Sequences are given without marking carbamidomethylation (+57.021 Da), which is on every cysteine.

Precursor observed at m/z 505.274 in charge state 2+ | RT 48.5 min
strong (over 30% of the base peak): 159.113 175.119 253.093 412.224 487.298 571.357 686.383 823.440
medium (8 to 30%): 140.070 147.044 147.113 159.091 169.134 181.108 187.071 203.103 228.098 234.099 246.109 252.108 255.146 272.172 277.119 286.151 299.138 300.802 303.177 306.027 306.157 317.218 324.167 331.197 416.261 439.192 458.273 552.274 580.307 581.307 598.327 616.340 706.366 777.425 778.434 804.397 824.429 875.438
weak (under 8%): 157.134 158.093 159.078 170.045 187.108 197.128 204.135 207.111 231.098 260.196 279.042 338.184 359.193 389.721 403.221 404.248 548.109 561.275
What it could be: {"SVHDLSVPR": "firm, 99%"}
Modified residues: none
Chemical formula: C43H72N14O14
Theoretical neutral mass: 1008.5352 Da
Matched intensity: 52%
Cleavages seen: 6 of 8
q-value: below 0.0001
Source protein: Mitochondrial carnitine/acylcarnitine carrier protein (Slc25a20, P97521)
Taxon: Rattus norvegicus
Measured neutral mass: 1008.533 Da
Stretches of unproven order: S1-V2, S6-V7
Explained peaks: y1 (175.119), y2 (272.172), y4 (458.273), y5 (571.357), y6 (686.383), y7 (823.440), y7^2 (412.224), b2 (187.108), b3 (324.167), b4 (439.192), b5 (552.274), y1-NH3 (158.093), y2-NH3 (255.146), y7-H2O^2 (403.221), b3-H2O (306.157), a2 (159.113), int(VP-CO) (169.134), int(VP) (197.128), int(HD) (253.093)

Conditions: Species: Rattus norvegicus. Experimental condition: strain: Sprague-Dawley; material: liver; treatment: disulfiram; dose: 100 mg/kg body weight; medium: standard diet; time: 12 weeks. Proteins were subjected to digestion with trypsin. For these measurements the instrument was Q Exactive and fragmentation was done by HCD.